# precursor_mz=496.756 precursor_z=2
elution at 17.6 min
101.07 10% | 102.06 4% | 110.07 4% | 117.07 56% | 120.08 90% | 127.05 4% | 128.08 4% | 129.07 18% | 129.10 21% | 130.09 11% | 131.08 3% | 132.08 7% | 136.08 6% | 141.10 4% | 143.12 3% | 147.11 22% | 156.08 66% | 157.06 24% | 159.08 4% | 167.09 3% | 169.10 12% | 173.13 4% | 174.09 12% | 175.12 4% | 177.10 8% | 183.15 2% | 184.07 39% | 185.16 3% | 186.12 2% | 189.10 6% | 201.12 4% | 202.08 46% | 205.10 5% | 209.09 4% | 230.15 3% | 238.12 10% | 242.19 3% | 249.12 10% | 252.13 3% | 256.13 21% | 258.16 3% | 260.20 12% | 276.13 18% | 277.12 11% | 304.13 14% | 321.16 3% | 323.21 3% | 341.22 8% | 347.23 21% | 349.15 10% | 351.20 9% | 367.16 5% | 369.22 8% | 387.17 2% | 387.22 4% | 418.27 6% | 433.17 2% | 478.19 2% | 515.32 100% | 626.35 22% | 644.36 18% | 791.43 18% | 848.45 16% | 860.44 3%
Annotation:
- y1 +K, 147.11
- y2 +L, 260.20
- y3 +S, 347.23
- y4 +A, 418.27
- y5 +P, 515.32
- y5++, 258.16
- y6 +E, 644.36
- y7 +F, 791.43
- y8 +G, 848.45
- b2 +(+57.02)-SG, 202.08
- b3 +F, 349.15
- b4 +E, 478.19
- y1-H2O, 129.10
- y1-NH3, 130.09
- y2-H2O, 242.19
- y4-NH3++, 201.12
- y6-H2O, 626.35
- b2-H2O, 184.07
- a1, 117.07
- a2, 174.09
- a3, 321.16
- int. AS-CO, 131.08
- int. PA-CO, 141.10
- int. AS, 159.08
- int. PA, 169.10
- int. GF-CO, 177.10
- int. GF, 205.10
- int. PAS-H2O, 238.12
- int. FE-CO, 249.12
- int. PAS, 256.13
- int. FE, 277.12
- int. PASL, 369.22
- immonium E, 102.06
- immonium F, 120.08
Putative IDs:
- (+57.02)-SGFEPASLK, 90%
Chemical formula: C44H69N11O15 | Calculated mass: 991.4975 Da | Backbone bonds with an ion: 8 of 8 | From protein: Myosin-9 (PAL_GLEAN10015410, L5KG11) | Residues: 39-47 | Taxon: Pteropus alecto | Measured neutral mass: 991.497 Da | Order not fixed by the main ion series: none

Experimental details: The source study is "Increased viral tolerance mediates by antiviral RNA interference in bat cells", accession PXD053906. The sample was taken from Pteropus alecto. Sample conditions: strain: PaKi (bat kidney cell line); material: cell lysate immunoprecipitate; treatment: Sindbis virus (SINV-GFP) infection; dose: MOI 0.5; time: 24 h post infection; extract: J2 anti-dsRNA antibody pull-down. The proteins had been digested by trypsin. These are HCD spectra acquired on Q Exactive HF.